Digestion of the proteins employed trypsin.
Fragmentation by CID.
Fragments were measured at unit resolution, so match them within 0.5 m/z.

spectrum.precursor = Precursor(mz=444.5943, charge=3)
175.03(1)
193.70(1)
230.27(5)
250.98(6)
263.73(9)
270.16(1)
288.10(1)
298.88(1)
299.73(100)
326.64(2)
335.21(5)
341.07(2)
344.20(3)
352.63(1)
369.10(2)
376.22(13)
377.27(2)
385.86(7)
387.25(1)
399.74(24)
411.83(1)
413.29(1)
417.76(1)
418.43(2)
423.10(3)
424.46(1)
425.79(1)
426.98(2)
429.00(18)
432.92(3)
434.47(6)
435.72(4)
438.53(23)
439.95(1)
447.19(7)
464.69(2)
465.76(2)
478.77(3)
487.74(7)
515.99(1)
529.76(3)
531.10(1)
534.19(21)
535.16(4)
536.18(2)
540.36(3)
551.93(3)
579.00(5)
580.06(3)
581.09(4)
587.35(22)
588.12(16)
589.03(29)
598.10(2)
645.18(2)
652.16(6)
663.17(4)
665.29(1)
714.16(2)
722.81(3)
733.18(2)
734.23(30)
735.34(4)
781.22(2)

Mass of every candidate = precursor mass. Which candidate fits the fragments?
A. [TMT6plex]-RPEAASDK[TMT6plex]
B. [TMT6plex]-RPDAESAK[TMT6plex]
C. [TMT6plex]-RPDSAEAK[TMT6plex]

(B)

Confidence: high, 99%
Matched peaks: 299.73 [b3^2+]; 734.23 [y5]; 399.74 [b5^2+]; 438.53 [precursor-H2O^3+]; 534.19 [y3]; 429.00 [y2-H2O]; 376.22 [y1]; 447.19 [y2]; 335.21 [b4^2+]; 735.34 [y5 M+1]; 663.17 [y4]; 535.16 [y3 M+1]; 478.77 [b7^2+]; 377.27 [y1 M+1]